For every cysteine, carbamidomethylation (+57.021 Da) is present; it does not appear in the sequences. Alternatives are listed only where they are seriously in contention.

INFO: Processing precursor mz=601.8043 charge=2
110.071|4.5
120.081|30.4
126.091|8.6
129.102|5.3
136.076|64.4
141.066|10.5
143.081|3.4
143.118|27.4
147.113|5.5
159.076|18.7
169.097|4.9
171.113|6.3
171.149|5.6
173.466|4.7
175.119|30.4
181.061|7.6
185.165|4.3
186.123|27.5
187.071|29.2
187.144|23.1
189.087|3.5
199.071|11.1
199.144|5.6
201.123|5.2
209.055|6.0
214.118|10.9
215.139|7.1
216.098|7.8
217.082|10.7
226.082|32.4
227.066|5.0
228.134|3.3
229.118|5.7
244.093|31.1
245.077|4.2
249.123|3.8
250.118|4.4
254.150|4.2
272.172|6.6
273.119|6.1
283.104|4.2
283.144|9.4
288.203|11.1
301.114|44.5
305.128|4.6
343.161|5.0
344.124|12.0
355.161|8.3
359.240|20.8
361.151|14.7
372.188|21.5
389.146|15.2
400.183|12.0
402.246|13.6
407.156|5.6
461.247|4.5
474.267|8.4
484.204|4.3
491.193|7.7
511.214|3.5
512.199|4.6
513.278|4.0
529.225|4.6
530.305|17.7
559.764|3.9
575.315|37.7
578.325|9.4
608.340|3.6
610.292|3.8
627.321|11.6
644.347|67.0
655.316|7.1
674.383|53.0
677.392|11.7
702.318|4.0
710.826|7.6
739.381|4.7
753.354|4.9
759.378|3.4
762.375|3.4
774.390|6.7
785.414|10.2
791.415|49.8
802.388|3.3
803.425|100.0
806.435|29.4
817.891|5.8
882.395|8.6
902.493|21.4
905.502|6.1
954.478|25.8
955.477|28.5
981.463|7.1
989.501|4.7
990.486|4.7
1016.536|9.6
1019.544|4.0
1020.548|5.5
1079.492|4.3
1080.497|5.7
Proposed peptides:
1. GENVEVTDALR [confident]
Modified residues: none
Calculated monoisotopic mass: 1201.5939 Da
Precursor error: +0.1 ppm
Backbone bonds with an ion: 9 of 10
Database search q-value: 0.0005
Stretches of unproven order: G1-E2
Identified fragments: 175.119 is y1, 288.203 is y2, 359.240 is y3, 474.267 is y4, 575.315 is y5, 674.383 is y6, 803.425 is y7, 902.493 is y8, 1016.536 is y9, 187.071 is b2, 301.114 is b3, 400.183 is b4, 529.225 is b5, 785.414 is y7-H2O, 283.104 is b3-H2O, 511.214 is b5-H2O, 512.199 is b5-NH3, 159.076 is a2, 273.119 is a3, 372.188 is a4, 343.161 is internal ENV
Probable second peptide in the scan: GITINTSHVEYETANR (3+, m/z 602.30): 171.113 is b2, 461.247 is y4, 753.354 is y6, 882.395 is y7, 981.463 is y8

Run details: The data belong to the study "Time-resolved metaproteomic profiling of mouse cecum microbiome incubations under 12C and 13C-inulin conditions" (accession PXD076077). Protease used: trypsin. Spectra were recorded on Orbitrap Fusion using HCD fragmentation.